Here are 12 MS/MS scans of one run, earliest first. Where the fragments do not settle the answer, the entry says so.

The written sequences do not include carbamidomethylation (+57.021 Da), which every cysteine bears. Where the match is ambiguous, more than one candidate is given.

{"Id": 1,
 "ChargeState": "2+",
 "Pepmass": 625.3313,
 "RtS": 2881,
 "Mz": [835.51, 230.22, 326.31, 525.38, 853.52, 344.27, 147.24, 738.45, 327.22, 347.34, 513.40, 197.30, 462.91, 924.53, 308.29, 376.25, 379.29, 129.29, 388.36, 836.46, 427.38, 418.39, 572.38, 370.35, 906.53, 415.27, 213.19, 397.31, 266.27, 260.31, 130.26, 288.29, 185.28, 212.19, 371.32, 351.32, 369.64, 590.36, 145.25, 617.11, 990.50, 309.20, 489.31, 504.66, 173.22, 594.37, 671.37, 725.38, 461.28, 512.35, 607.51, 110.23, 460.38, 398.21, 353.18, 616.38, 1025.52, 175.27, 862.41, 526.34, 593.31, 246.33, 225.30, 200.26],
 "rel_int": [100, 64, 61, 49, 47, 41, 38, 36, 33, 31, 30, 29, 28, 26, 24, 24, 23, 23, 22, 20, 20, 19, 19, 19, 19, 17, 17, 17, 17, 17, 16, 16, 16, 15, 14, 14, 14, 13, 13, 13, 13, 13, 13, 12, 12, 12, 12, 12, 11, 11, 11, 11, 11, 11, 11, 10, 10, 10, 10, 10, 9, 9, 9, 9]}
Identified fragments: 110.23 [imm(H)], 147.24 [y1], 225.30 [b2], 260.31 [y2], 308.29 [b3-H2O], 326.31 [b3], 379.29 [b4-H2O], 388.36 [y3], 397.31 [b4], 427.38 [y7²⁺], 462.91 [y8²⁺], 512.35 [b5], 513.40 [y9²⁺], 525.38 [y4], 526.34 [y4 M+1], 616.38 [precursor-H2O²⁺], 725.38 [b7], 738.45 [y6], 853.52 [y7], 862.41 [b8], 906.53 [y8-H2O], 924.53 [y8], 990.50 [b9], 1025.52 [y9]
Assignment: [-17.0265]-QITADNVHQLK (very high, 99%)
Mods: cyclisation to pyroglutamate on the N-terminus
Precursor mass error: +1.4 ppm
Backbone bonds with an ion: 8 of 10
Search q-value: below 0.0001
Residues the ladder does not order: Q1-I2, N6-V7

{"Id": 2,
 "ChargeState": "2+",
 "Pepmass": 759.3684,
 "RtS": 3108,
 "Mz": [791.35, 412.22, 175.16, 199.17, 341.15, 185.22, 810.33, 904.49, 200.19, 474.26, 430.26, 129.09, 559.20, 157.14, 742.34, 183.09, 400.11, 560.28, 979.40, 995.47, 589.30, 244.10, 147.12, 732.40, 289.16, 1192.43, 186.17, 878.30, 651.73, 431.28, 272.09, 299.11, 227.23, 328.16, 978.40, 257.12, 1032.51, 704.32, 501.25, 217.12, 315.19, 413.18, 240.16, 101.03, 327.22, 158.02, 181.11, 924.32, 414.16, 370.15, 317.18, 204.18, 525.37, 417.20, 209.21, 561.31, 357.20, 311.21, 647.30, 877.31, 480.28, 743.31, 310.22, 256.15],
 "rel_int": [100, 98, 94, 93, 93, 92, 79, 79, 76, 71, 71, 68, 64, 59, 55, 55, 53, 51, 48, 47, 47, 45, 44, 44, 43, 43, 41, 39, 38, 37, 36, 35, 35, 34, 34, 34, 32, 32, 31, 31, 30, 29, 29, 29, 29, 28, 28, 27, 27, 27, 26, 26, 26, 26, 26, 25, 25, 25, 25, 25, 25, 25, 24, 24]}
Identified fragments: 157.14 [a2 or y1-H2O], 175.16 [y1], 185.22 [b2], 256.15 [b3], 430.26 [y4], 559.20 [y5]
Assignment: IAAGDLTMADEPTGR (high, 90%)
Mods: none
Precursor mass error: +2.0 ppm
Backbone bonds with an ion: 5 of 14
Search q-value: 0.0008
Residues the ladder does not order: I1-A2, G4-D10, P12-G14

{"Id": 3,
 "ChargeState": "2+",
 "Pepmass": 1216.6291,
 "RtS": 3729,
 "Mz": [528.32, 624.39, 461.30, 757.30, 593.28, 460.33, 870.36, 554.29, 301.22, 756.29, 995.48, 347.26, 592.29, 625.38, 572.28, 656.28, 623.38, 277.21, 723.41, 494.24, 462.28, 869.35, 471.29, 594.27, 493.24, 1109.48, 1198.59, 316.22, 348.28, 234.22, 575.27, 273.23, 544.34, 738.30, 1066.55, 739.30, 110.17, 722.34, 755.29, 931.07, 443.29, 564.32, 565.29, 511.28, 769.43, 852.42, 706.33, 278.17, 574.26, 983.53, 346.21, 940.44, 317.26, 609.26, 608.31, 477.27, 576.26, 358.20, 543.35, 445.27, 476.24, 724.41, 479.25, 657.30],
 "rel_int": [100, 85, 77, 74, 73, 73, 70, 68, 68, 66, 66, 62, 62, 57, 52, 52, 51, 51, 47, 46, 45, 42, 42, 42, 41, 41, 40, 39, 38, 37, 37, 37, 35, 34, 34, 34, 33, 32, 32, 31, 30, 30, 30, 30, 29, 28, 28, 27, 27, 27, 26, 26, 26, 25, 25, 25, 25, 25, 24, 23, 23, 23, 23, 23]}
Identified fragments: 273.23 [a2], 301.22 [b2], 358.20 [b3], 443.29 [a4], 471.29 [b4], 511.28 [y5-NH3], 528.32 [y5], 544.34 [a5], 554.29 [b5-H2O], 572.28 [b5], 656.28 [y6], 657.30 [y6 M+1], 769.43 [y7], 931.07 [y17²⁺], 995.48 [y9], 1066.55 [y20²⁺], 1109.48 [y10]
Assignment: HYGLTPLGHFTVNPEIQPGAQR (high, 90%)
Mods: none
Precursor mass error: +1.6 ppm
Backbone bonds with an ion: 9 of 21
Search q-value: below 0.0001
Residues the ladder does not order: H1-Y2, P6-V12, P14-E15, P18-R22

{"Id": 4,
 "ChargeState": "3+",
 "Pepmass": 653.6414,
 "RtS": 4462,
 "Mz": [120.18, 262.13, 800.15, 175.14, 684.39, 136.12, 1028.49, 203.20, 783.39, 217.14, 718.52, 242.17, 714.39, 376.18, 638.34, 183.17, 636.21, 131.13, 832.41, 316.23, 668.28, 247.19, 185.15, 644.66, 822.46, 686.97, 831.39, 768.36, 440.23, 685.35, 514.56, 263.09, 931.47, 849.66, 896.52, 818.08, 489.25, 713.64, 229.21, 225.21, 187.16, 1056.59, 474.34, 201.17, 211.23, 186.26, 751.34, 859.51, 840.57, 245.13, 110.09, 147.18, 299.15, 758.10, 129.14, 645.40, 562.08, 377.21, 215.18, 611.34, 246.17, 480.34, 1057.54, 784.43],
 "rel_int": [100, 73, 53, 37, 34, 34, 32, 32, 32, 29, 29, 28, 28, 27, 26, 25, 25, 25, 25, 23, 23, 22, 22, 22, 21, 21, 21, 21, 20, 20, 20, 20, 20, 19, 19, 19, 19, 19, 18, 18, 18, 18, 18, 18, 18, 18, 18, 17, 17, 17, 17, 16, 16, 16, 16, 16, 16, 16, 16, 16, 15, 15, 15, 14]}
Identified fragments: 110.09 [imm(H)], 120.18 [imm(F)], 136.12 [imm(Y)], 175.14 [y1], 245.13 [b2-NH3], 262.13 [b2], 480.34 [y8²⁺], 611.34 [y10²⁺], 638.34 [y5], 668.28 [y11²⁺], 718.52 [y12²⁺], 751.34 [y6], 800.15 [y13²⁺], 822.46 [y7], 849.66 [y14²⁺]
Assignment: FNVYTIM[+15.9949]DHALGNYER (very high, 99%)
Mods: oxidation on M7
Precursor mass error: +1.6 ppm
Backbone bonds with an ion: 10 of 15
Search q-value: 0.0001
Residues the ladder does not order: F1-N2, M7-D8, G12-E15

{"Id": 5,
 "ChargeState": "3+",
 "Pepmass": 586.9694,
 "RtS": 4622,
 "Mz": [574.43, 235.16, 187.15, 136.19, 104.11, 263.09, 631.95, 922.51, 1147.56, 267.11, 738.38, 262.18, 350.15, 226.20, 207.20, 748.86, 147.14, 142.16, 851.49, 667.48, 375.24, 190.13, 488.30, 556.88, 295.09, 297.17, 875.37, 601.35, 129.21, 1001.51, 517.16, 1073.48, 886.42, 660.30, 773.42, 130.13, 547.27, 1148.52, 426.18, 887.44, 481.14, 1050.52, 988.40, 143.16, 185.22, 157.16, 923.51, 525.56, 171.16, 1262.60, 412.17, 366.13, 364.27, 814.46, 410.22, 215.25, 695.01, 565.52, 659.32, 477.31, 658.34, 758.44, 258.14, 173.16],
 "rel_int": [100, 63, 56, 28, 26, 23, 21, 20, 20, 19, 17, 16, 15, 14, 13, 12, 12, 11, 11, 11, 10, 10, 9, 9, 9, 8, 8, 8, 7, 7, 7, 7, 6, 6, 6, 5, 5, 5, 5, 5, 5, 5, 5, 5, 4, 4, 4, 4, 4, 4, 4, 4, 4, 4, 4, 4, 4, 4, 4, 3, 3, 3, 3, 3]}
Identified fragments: 104.11 [imm(M)], 136.19 [imm(Y)], 147.14 [y1], 235.16 [a2], 262.18 [y2], 263.09 [b2], 375.24 [y3], 410.22 [b7-H2O²⁺], 426.18 [b3], 488.30 [y4], 574.43 [y10²⁺], 601.35 [y5], 631.95 [y11²⁺], 658.34 [y12-H2O²⁺], 667.48 [y12²⁺], 738.38 [y6], 748.86 [y13²⁺], 814.46 [y14²⁺], 851.49 [y7], 922.51 [y8], 923.51 [y8 M+1], 1050.52 [y9], 1147.56 [y10], 1148.52 [y10 M+1], 1262.60 [y11]
Assignment: MMYADPQALHLLLDK (very high, 99%)
Mods: none
Precursor mass error: +1.1 ppm
Backbone bonds with an ion: 14 of 14
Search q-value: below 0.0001
Residues the ladder does not order: none

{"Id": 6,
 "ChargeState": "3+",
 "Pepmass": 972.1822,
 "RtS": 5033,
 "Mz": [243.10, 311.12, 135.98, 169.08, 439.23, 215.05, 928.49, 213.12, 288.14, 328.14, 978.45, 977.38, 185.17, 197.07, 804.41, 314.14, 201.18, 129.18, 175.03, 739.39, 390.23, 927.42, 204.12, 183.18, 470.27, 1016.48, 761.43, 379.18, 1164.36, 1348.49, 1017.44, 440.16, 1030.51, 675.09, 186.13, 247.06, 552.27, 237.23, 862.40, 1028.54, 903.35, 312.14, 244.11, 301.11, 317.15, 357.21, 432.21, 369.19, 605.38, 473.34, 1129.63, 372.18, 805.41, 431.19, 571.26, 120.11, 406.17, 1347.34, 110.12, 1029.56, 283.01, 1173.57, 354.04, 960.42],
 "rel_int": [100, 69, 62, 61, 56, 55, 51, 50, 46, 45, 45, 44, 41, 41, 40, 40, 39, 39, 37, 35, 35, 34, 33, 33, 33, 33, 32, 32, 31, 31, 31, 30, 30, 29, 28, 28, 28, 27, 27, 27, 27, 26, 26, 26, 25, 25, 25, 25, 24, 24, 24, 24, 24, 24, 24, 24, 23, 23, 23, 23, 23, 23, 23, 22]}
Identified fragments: 129.18 [a1 or y1-H2O], 135.98 [imm(Y)], 185.17 [b3²⁺], 204.12 [y2], 317.15 [y3], 369.19 [b3], 432.21 [y4], 470.27 [b4], 605.38 [a5], 761.43 [b6], 804.41 [y8], 805.41 [y8 M+1], 862.40 [b7], 903.35 [y9], 960.42 [b8-NH3 or y19-H2O²⁺], 977.38 [b8], 1016.48 [y10], 1030.51 [b9-H2O], 1129.63 [y11], 1347.34 [b25-H2O²⁺]
Assignment: RLVTYQTDANGQPVNQILVEAATDIGK (very high, 99%)
Mods: none
Precursor mass error: +1.8 ppm
Backbone bonds with an ion: 12 of 26
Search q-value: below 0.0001
Residues the ladder does not order: R1-V3, Y5-Q6, A9-Q16, E20-T23, G26-K27

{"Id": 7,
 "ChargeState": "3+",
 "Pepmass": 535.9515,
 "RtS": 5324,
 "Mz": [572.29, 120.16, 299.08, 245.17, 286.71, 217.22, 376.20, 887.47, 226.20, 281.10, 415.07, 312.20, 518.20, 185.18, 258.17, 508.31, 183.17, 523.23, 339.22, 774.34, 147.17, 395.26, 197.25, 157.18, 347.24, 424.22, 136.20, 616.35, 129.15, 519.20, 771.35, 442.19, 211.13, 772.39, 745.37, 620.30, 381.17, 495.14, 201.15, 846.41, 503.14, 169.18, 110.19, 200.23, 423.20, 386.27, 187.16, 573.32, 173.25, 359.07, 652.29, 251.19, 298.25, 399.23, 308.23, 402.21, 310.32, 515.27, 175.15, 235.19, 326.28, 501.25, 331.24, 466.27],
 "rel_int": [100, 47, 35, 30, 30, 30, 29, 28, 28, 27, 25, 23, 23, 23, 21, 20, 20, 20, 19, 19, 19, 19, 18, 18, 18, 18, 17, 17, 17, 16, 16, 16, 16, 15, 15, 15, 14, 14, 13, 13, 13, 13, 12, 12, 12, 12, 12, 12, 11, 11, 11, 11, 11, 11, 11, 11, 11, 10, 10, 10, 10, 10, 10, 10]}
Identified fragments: 120.16 [imm(F)], 129.15 [y1-H2O], 147.17 [y1], 245.17 [b2], 347.24 [y3], 376.20 [b3], 523.23 [b4], 572.29 [y5], 573.32 [y5 M+1], 620.30 [b5], 887.47 [y8]
Assignment: MLMFPVDSLPQLSK (high, 85%) or MLMFPVSDLPQLSK (very low, 10%)
Mods: none
Precursor mass error: +1.3 ppm
Backbone bonds with an ion: 8 of 13
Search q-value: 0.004
Residues the ladder does not order: M1-L2, D7-L9, P10-Q11, L12-S13

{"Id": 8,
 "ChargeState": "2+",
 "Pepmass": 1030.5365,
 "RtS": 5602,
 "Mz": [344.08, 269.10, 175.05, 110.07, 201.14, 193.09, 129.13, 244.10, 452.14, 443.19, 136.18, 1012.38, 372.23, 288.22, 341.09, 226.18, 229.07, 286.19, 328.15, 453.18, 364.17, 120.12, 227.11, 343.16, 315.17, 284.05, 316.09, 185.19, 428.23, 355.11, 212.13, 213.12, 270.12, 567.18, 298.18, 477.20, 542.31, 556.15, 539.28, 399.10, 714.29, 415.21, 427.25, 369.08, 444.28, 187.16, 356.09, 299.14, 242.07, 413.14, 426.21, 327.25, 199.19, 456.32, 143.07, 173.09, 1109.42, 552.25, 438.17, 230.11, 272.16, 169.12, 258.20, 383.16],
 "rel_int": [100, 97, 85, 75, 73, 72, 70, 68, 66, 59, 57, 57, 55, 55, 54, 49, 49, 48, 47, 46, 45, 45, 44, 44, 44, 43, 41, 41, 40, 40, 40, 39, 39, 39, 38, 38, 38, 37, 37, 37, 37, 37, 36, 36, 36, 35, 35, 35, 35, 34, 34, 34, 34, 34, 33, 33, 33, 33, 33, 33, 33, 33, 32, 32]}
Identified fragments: 136.18 [imm(Y)], 175.05 [y1], 269.10 [b2], 364.17 [b3-H2O], 567.18 [b5], 1109.42 [y10]
Assignment: HMLNALSALGINYTLSADR (low, 60%) or other (low, 40%)

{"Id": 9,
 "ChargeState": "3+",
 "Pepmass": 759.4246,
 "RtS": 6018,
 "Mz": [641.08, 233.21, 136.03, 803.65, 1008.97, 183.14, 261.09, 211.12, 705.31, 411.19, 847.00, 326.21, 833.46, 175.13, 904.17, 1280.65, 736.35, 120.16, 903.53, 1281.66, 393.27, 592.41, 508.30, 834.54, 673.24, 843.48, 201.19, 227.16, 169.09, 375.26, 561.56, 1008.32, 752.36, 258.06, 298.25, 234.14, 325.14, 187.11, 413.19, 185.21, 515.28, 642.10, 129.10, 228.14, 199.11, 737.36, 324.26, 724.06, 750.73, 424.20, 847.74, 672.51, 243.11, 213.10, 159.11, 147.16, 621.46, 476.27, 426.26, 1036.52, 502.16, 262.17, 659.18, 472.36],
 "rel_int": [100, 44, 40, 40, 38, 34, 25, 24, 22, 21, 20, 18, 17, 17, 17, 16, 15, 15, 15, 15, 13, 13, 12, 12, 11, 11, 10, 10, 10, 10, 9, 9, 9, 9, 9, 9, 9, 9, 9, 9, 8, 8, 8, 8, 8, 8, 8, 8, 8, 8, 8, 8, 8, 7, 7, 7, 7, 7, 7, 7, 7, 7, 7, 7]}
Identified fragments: 136.03 [imm(Y)], 175.13 [y1], 201.19 [y3²⁺], 233.21 [a2], 243.11 [b2-H2O], 261.09 [b2], 472.36 [y4], 592.41 [y10²⁺], 641.08 [y11²⁺], 705.31 [y19³⁺], 803.65 [y14²⁺], 843.48 [y7], 847.00 [y15²⁺], 1008.97 [y18²⁺], 1280.65 [y11], 1281.66 [y11 M+1]
Assignment: YPPIISPIDPPKDLEEAILR (very high, 99%)
Mods: none
Precursor mass error: +2.5 ppm
Backbone bonds with an ion: 10 of 19
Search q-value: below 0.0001
Residues the ladder does not order: P3-I5, P7-D9, P11-D13, L14-E16

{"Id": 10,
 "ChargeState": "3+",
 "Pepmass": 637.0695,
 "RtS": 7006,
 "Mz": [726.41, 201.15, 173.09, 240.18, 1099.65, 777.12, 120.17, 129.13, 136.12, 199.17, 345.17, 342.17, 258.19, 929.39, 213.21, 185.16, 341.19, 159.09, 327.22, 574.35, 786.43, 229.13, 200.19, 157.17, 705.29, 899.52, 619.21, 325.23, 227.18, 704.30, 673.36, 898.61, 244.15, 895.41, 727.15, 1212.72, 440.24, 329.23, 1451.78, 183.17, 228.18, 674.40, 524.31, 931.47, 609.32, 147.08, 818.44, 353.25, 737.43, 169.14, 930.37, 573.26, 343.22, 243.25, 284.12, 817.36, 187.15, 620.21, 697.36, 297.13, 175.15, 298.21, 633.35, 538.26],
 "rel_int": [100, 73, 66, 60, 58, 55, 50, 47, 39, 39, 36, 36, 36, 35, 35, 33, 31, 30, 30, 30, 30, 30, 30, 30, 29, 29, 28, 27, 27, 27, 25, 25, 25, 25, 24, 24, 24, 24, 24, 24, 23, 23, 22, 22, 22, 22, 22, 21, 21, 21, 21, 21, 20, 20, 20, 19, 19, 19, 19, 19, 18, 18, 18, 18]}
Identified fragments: 129.13 [y1-H2O], 147.08 [y1], 159.09 [imm(W)], 173.09 [a2], 183.17 [b2-H2O], 201.15 [b2], 240.18 [b3-H2O], 258.19 [b3], 329.23 [a4], 440.24 [b5-H2O or b10-H2O²⁺], 574.35 [y4], 619.21 [b13²⁺], 633.35 [y11-H2O²⁺], 673.36 [y5], 697.36 [b8], 726.41 [y13²⁺], 777.12 [y14²⁺], 786.43 [y6], 898.61 [y17²⁺], 899.52 [y7], 1099.65 [y9], 1212.72 [y10], 1451.78 [y13]
Assignment: ISGVTPAAISILLVWLKK (very high, 99%)
Mods: none
Precursor mass error: +2.9 ppm
Backbone bonds with an ion: 12 of 17
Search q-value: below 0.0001
Residues the ladder does not order: P6-A8, S10-I11, W15-K17

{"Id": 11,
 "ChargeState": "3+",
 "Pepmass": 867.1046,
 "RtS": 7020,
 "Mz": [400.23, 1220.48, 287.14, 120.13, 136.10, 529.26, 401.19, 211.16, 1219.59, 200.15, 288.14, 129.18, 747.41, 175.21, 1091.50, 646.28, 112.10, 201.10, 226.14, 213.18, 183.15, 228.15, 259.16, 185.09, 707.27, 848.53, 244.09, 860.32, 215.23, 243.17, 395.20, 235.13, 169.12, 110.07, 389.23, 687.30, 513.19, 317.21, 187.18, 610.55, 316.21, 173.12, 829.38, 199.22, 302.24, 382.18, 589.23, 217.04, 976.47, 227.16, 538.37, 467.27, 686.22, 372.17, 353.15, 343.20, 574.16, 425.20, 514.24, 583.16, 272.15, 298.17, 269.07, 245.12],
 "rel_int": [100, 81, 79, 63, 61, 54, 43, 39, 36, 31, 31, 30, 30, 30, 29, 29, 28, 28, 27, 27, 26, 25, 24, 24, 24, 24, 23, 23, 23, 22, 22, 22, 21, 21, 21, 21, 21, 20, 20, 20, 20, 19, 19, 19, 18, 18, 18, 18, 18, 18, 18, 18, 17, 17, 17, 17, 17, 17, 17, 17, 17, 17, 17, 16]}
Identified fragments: 120.13 [imm(F)], 175.21 [y1], 217.04 [a2], 288.14 [y2], 372.17 [y3-NH3], 389.23 [y3], 589.23 [y5], 646.28 [y6 or y12²⁺], 747.41 [y7], 848.53 [y8], 860.32 [b8], 976.47 [y9], 1091.50 [y10]
Assignment: FPQSGTLEFSDVTVDQTTGSITLR (high, 90%)
Mods: none
Precursor mass error: +4.1 ppm
Backbone bonds with an ion: 9 of 23
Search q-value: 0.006
Residues the ladder does not order: F1-E8, F9-V14, T18-G19, S20-I21

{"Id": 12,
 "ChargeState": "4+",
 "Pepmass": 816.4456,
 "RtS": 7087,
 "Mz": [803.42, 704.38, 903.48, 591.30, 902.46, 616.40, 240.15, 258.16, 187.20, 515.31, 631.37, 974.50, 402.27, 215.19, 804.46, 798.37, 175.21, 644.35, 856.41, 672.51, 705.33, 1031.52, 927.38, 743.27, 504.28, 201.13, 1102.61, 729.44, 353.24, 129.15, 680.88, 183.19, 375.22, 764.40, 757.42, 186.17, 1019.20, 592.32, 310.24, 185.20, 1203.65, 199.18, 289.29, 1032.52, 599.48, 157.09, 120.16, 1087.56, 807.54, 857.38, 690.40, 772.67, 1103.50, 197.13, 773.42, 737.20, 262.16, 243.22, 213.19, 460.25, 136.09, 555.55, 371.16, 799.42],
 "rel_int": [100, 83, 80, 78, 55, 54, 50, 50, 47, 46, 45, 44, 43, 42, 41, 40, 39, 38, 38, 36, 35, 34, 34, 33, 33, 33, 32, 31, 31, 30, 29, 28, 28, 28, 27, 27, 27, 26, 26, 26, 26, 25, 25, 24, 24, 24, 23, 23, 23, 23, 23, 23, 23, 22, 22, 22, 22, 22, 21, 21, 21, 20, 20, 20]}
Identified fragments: 129.15 [a2], 157.09 [b2], 175.21 [y1], 186.17 [b4²⁺], 240.15 [b3-H2O], 258.16 [b3], 289.29 [y2], 353.24 [b4-H2O], 371.16 [b4], 402.27 [y3], 515.31 [y4], 644.35 [y5], 704.38 [y18³⁺], 737.20 [y13²⁺], 757.42 [y6], 1087.56 [b21-NH3²⁺ or b21-H2O²⁺]
Assignment: GVTLPLSVNLSALQLM[+15.9949]HPGM[+15.9949]VSDLLELLNR (high, 90%)
Mods: oxidation on M16 and oxidation on M20
Precursor mass error: +2.1 ppm
Backbone bonds with an ion: 11 of 29
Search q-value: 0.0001
Residues the ladder does not order: G1-V2, P5-A12, L13-H17, P18-L24

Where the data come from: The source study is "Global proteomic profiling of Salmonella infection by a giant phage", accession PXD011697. Species of origin: Salmonella phage SPN3US. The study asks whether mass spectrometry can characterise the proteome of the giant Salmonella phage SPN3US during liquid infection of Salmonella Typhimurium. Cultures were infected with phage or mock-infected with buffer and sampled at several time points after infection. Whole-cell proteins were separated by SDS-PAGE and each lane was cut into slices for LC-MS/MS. Sample conditions: material: cells; medium: M9CA medium with glucose. Proteolysis: trypsin. Instrument: Orbitrap Fusion Lumos. Low-resolution MS/MS; allow 0.5 m/z on fragment masses.